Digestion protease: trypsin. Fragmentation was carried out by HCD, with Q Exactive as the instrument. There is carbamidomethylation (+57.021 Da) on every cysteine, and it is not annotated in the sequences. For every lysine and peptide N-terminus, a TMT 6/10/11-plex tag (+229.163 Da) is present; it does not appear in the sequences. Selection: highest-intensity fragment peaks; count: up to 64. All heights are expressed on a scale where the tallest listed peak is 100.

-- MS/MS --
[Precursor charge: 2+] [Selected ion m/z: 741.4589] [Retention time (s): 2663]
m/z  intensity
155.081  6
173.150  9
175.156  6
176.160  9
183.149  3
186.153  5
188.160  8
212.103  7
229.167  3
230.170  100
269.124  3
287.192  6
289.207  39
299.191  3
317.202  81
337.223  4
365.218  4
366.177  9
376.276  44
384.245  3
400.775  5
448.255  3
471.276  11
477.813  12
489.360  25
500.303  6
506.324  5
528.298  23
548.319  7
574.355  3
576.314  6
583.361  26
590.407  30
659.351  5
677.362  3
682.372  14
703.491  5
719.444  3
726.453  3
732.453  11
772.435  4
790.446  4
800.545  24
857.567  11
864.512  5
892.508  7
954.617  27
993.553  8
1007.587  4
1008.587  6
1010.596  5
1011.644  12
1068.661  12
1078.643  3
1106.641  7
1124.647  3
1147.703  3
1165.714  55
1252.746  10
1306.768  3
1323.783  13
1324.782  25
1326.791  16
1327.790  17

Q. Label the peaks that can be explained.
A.
155.081 → PG internal
212.103 → PGG internal
230.170 → cleaved tag
269.124 → GGPG internal
289.207 → a_1
317.202 → b_1
365.218 → PGPL internal
366.177 → PGGPG internal
376.276 → y_1
400.775 → y_5^2
471.276 → b_3
477.813 → y_7^2
489.360 → y_2
500.303 → a_4
506.324 → y_8^2
528.298 → b_4
574.355 → y_10-18^2
583.361 → y_10^2
590.407 → y_3
682.372 → b_6
703.491 → y_4
732.453 → prec-18^2
800.545 → y_5
857.567 → y_6
864.512 → a_8
892.508 → b_8
954.617 → y_7
993.553 → b_9
1011.644 → y_8
1068.661 → y_9
1078.643 → a_10
1106.641 → b_10
1147.703 → y_10-18
1165.714 → y_10

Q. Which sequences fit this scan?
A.
1. SPGGPGPLTLK (99%)

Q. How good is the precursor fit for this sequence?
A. Referenced to the computed m/z of 741.4582, the error is +0.9 ppm.

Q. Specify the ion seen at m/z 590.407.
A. m/z 590.407 is y_3: the last 3 residues (TLK), charge 1+.